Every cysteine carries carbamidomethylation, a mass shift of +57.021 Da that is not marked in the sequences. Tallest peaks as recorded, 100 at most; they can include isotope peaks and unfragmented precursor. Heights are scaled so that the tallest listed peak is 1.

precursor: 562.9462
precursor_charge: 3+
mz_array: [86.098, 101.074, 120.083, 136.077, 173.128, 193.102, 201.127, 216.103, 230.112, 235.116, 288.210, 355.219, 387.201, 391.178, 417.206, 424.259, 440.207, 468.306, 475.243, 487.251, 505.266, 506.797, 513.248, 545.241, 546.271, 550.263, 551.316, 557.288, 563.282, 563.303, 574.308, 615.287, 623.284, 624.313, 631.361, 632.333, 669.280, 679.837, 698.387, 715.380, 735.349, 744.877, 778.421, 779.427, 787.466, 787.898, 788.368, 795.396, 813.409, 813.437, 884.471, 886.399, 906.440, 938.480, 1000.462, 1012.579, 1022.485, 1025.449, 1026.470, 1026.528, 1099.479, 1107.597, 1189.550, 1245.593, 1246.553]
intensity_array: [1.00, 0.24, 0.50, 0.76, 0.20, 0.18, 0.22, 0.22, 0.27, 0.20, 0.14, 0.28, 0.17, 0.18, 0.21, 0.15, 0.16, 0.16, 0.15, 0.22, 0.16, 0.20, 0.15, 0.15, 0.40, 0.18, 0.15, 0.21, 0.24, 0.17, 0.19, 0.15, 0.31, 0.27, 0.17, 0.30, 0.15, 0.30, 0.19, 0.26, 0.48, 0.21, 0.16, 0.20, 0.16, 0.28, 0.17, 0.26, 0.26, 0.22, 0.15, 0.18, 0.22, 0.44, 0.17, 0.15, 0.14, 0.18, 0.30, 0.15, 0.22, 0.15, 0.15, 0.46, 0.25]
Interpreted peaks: 631.36 y5, 778.42 y6 +F, 513.25 y8^2 +SC, 1245.59 y10 +GY, 623.28 y10^2, 679.84 y11^2 +L, 201.13 b2 +IS, 735.35 b12^2, 424.26 b4-H2O, 173.13 a2, 86.10 imm(L/I), 120.08 imm(F), 136.08 imm(Y)
Peptide call: ISQLGYSCFYIHAK (high, 98%)
Formula: C78H115N19O21S
Precursor mass error: -4.0 ppm
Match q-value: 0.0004
Organism: Homo sapiens
Measured neutral mass: 1685.817 Da

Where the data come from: Organism: Homo sapiens. Proteins were digested with trypsin. Run on TripleTOF 5600.